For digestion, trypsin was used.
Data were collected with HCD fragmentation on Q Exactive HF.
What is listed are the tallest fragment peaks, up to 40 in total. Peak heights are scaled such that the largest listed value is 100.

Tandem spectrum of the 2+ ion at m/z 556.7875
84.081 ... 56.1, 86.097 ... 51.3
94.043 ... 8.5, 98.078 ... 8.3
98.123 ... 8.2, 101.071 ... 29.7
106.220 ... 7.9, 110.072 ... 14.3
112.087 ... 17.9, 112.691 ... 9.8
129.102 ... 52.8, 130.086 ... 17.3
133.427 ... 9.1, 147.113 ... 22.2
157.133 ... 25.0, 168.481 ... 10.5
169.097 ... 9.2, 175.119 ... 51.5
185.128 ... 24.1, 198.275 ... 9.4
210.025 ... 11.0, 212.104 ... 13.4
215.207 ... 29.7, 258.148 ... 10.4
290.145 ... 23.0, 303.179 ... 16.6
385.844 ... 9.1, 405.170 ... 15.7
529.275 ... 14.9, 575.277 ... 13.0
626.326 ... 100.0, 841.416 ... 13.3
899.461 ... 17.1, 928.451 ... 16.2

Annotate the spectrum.
175.12: y1 +R, 303.18: y2 +Q, 529.28: y4 +PE, 626.33: y5 +P, 841.42: y7 +SQ, 928.45: y8 +S, 185.13: b2 +LA, 157.13: a2, 86.10: immonium L/I, 101.07: immonium Q, 112.09: immonium R-17

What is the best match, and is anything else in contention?
LASSQPPEQR
Conf.: high, 99%